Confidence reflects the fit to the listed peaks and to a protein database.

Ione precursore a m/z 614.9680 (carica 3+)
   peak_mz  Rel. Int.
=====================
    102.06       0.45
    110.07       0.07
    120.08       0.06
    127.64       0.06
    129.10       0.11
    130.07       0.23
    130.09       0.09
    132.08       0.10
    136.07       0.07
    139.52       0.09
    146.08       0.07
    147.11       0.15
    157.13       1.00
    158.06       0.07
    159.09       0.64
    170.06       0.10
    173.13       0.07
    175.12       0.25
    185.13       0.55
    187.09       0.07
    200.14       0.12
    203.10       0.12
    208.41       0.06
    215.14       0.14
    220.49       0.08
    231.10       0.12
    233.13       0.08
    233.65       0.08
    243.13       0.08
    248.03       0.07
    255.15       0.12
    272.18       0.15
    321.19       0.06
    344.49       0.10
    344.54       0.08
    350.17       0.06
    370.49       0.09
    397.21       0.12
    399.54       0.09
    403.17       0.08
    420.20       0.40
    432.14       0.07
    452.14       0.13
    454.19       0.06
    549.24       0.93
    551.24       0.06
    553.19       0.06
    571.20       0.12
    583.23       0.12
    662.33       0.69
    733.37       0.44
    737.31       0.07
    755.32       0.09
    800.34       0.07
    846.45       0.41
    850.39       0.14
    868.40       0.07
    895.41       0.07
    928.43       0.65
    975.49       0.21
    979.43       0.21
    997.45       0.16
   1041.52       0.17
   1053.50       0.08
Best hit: ALTEAN[-17.0265]GDIELAIENMR, probability 0.70; or anything else, probability 0.30
Measured neutral mass: 1841.882 Da
Explained peaks: 102.06 = imm E | 157.13 = a2 | 175.12 = y1 | 185.13 = b2 | 203.10 = internal TE-CO | 215.14 = internal LT | 231.10 = internal TE | 243.13 = internal IE | 397.21 = b4-H2O | 403.17 = y3-NH3 | 420.20 = y3 | 549.24 = y4 | 662.33 = y5 | 733.37 = y6 | 737.31 = b8-H2O | 755.32 = b8 | 846.45 = y7 | 850.39 = b9-H2O | 868.40 = b9 | 975.49 = y8 | 979.43 = b10-H2O | 997.45 = b10

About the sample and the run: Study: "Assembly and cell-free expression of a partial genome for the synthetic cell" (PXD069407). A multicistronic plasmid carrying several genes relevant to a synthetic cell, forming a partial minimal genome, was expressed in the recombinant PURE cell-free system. Recorded for this sample: material: cell-free expression reaction (PURE system); time: 16 h at 37 °C; extract: tryptic digest. The enzyme used for digestion was trypsin. The data come from Q Exactive.